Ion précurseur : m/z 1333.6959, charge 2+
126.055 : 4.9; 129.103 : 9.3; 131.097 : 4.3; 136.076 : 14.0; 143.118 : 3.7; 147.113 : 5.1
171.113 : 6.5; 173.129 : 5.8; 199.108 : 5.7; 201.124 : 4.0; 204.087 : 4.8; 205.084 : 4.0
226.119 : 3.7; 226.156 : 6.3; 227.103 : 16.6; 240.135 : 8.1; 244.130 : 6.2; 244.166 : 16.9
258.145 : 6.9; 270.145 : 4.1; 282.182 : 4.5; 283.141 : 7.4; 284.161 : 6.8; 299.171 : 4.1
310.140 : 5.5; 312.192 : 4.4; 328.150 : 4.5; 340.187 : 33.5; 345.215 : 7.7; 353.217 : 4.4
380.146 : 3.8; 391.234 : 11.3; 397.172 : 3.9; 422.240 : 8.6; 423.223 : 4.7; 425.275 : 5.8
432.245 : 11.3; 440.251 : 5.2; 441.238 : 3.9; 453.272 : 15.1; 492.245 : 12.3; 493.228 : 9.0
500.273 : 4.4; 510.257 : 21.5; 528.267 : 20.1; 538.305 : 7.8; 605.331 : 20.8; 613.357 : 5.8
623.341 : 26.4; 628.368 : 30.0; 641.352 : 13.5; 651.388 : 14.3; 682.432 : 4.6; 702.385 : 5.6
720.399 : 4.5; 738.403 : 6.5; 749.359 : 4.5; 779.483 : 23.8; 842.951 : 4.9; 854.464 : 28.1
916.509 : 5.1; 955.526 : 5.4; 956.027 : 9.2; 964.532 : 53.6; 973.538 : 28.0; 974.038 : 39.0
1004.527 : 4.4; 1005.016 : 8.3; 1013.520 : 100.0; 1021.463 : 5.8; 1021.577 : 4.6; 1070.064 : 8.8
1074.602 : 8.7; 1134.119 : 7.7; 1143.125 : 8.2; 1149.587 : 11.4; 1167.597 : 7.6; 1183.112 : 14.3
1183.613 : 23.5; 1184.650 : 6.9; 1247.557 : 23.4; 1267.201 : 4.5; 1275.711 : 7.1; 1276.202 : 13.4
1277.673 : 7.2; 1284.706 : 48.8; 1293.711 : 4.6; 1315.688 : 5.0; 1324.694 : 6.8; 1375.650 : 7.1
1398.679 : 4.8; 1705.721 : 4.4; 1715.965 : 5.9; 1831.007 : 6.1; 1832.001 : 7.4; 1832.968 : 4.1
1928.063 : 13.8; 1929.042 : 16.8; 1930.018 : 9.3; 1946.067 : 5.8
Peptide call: ISTPELPPPVFIKPES[Phospho]PEPVSTPK, very strong
Modified residues: phosphorylation on S16
Chemical formula: C121H193N26O39P
Monoisotopic mass: 2665.3656 Da
Mass error: +4.4 ppm
Order not fixed by the main ion series: I1-S2, P4-E5, P8-I12, P14-E15, P17-E18, P19-V20
Ion assignments:
* 1013.520 = y18++
* 964.532 = y18-H3PO4++
* 1284.706 = precursor-H3PO4++
* 340.187 = int. PEL
* 628.368 = y6
* 854.464 = y8
* 623.341 = b6-H2O
* 1183.613 = y21++ isotope
* 1247.557 = y11
* 510.257 = b5-H2O
* 528.267 = b5
* 244.166 = y2
* 1929.042 = y18-H3PO4 isotope
* 227.103 = int. PE
* 1183.112 = y21++
* 651.388 = int. PPPVFI
* 1928.063 = y18-H3PO4
* 641.352 = b6
* 1149.587 = y11-H3PO4
* 391.234 = int. PPPV
* 432.245 = y4
* 129.103 = y1-H2O
* 1930.018 = y18-H3PO4 2nd isotope
* 1070.064 = y19++
* 1005.016 = y18-NH3++
* 538.305 = int. PPPVF
* 1134.119 = y21-H3PO4++
* 345.215 = y3
* 1832.001 = y17-H3PO4 isotope
* 1277.673 = y12-H3PO4
* 1375.650 = y12
* 1184.650 = y22-H3PO4++
* 284.161 = b3-H2O
* 1324.694 = precursor-H2O++
* 738.403 = b7
* 171.113 = int. TP-CO
* 226.156 = y2-H2O
* 1831.007 = y17-H3PO4
* 173.129 = a2
* 613.357 = a6
* 1021.463 = y9
* 199.108 = int. TP
* 310.140 = int. TPE-H2O
* 147.113 = y1
* 423.223 = int. PEPV
* 682.432 = int. PPVFIK
* 328.150 = int. TPE
* 720.399 = b7-H2O
* 500.273 = a5
* 201.124 = b2
* 441.238 = int. TPEL

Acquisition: This sample is of Arabidopsis thaliana origin. Recorded for this sample: material: aerial parts; treatment: wind 4 m/s for 5 min; genotype: MKK2-TurboID transgenic. Instrument for these spectra: Orbitrap Fusion Lumos.